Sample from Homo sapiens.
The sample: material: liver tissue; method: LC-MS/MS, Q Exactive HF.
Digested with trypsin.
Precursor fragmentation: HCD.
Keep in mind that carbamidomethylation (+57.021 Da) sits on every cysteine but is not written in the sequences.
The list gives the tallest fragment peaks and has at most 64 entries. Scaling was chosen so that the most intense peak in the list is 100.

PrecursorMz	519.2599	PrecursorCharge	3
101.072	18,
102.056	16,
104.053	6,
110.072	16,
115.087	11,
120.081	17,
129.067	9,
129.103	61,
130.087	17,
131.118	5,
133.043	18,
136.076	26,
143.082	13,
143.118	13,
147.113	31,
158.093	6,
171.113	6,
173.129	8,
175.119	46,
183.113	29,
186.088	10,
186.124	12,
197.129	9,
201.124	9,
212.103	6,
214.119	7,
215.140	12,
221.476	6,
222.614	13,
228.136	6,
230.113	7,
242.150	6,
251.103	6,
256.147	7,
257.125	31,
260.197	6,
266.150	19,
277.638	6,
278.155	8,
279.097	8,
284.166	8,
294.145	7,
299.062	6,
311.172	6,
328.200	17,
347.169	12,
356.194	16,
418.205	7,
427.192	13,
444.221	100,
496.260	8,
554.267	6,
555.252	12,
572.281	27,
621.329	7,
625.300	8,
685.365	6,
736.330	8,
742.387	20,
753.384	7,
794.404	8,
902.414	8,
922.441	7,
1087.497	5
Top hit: AANVLGGACGLQPGDR
Certainty: 99%
Could also be: nothing close
Elemental formula: C63H106N22O22S
Calculated monoisotopic mass: 1554.7573 Da
Share of listed intensity explained: 47%
Bond coverage: 11 of 15
Source protein: Acyl-coenzyme A synthetase ACSM5, mitochondrial (ACSM5, Q6NUN0)
Protein positions: 102-117
Organism: Homo sapiens
Neutral mass: 1554.758 Da
Order not shown by the fragments: G6-A8, G14-D15
Labelled peaks: imm Q (101.07), a2 (115.09), imm C(cam) (133.04), b2 (143.08), y1-NH3 (158.09), y1 (175.12), GGA internal (186.09), y4²⁺ (222.61), LGG internal (228.14), b3 (257.13), y5-H2O²⁺ (277.64), a4 (328.20), y3 (347.17), b4 (356.19), y4-NH3 (427.19), y4 (444.22), y5-H2O (554.27), y5-NH3 (555.25), y5 (572.28), y6 (685.37), y7 (742.39), y8 (902.41), y11 (1087.50)